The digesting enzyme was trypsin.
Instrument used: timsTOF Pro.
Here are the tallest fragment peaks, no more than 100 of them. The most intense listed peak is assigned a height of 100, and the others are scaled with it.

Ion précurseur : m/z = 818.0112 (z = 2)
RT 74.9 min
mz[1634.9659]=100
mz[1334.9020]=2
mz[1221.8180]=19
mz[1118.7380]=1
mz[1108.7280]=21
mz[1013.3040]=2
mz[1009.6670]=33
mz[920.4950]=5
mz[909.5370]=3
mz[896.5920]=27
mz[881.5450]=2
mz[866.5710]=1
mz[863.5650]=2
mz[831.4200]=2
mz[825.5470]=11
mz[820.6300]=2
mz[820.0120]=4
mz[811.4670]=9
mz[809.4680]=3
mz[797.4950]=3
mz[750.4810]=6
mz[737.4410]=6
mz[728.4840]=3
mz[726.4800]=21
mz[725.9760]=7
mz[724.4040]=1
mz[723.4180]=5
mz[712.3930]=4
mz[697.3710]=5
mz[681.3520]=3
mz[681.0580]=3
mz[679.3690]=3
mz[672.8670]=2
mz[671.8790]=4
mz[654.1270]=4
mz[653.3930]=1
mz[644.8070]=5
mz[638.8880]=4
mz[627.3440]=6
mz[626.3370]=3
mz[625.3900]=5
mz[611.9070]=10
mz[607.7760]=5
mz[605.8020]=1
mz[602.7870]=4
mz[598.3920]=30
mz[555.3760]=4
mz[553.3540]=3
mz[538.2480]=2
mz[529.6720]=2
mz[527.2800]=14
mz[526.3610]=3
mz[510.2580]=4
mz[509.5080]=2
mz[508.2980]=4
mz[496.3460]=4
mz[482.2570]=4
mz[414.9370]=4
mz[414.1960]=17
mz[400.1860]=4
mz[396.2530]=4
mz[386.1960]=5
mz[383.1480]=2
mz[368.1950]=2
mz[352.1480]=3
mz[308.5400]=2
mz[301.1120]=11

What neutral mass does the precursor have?
With 1.00728 as the proton mass, (m/z − 1.00728) × 2 = 1634.008 Da.

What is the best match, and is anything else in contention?
NADLIVLAVKPQLLK
Assignment confidence: almost certain, 99%

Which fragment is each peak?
{"301.1120": "b3", "414.1960": "b4", "510.2580": "b5-NH3", "527.2800": "b5", "598.3920": "y5", "626.3370": "b6", "726.4800": "y6", "825.5470": "y7", "896.5920": "y8", "909.5370": "b9", "1009.6670": "y9", "1108.7280": "y10", "1221.8180": "y11", "1334.9020": "y12"}

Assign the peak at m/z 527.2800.
m/z 527.2800 = b5; the first 5 residues (NADLI), charge 1+.

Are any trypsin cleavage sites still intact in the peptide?
The peptide contains none.